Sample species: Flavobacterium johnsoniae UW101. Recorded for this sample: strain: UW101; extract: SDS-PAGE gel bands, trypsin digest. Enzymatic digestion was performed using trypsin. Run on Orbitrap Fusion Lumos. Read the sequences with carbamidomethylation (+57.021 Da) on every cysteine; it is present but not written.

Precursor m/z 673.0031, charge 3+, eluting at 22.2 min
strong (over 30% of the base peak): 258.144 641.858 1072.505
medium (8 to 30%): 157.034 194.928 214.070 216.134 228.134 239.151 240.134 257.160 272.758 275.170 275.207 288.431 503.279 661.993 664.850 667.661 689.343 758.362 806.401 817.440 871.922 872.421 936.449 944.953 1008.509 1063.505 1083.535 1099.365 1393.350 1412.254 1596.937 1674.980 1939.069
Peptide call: KSEAQYVQEHKADLDQK - 99%
Modifications: none
Monoisotopic mass: 2015.9912 Da
Explained intensity: 42%
Backbone bonds with an ion: 9 of 16
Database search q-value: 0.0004
Source protein: DUF4468 domain-containing protein (Fjoh_1111, A5FKY5)
Species: Flavobacterium johnsoniae
Neutral mass: 2015.987 Da
Residues whose order the peaks leave open: E3-V7, A12-D13, L14-D15, Q16-K17
Fragment ions:
216.13 → b2+
257.16 → y2-H2O+
258.14 → y2-NH3+
275.17 → y2+
503.28 → y4+
689.34 → y6+
806.40 → b7+
817.44 → y7+
871.92 → b15++
872.42 → b15++ M+1
936.45 → y16-NH3++
944.95 → y16++
1063.51 → b9+
1083.54 → y9+